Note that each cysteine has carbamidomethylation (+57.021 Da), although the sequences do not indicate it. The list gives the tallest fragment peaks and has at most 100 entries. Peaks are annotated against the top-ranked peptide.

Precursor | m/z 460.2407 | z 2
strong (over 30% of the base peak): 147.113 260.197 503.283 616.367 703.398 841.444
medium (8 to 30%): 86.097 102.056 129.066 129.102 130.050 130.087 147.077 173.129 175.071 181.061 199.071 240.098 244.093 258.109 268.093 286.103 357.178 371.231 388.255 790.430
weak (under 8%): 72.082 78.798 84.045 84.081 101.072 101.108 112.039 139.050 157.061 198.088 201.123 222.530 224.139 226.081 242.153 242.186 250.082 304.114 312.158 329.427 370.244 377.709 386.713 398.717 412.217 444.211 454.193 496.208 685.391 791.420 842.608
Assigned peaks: 147.113 (y1 +K), 260.197 (y2 +L), 388.255 (y3 +Q), 503.283 (y4 +D), 616.367 (y5 +L), 703.398 (y6 +S), 790.430 (y7 +S), 130.050 (b1 +(+42.01)-S), 304.114 (b3 +SS), 129.102 (y1-H2O), 130.087 (y1-NH3), 242.186 (y2-H2O), 370.244 (y3-H2O), 371.231 (y3-NH3), 685.391 (y6-H2O), 386.713 (y7-H2O++), 199.071 (b2-H2O), 286.103 (b3-H2O), 102.056 (a1), 147.077 (internal SS-CO), 157.061 (internal SS-H2O), 173.129 (internal SL-CO), 175.071 (internal SS), 201.123 (internal SL), 244.093 (internal DQ), 357.178 (internal LDQ), 444.211 (internal SLDQ), 84.045 (imm. Q-NH3), 84.081 (imm. K-NH3), 86.097 (imm. L/I), 101.072 (imm. Q), 101.108 (imm. K)
Interpretation: (+42.01)-SSSLDQLK (almost certain)
Mods: acetylation on the N-terminus | Precursor mass error: +1.1 ppm | Intensity explained: 78% | Bond coverage: 7 of 7 | Species: Verticillium dahliae | Neutral mass: 918.467 Da | Residues the ladder does not order: none

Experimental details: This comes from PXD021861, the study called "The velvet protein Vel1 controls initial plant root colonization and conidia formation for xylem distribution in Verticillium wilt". Sample source (organism): Verticillium dahliae JR2. Experimental condition: strain: JR2; material: mycelium; medium: potato dextrose medium; time: 72 h growth; extract: GFP-Trap affinity pull-down. Cleaved with trypsin. Spectrometer: Q Exactive HF. The peak lists were processed by MaxQuant, which moves fragments of known charge to their 1+ m/z.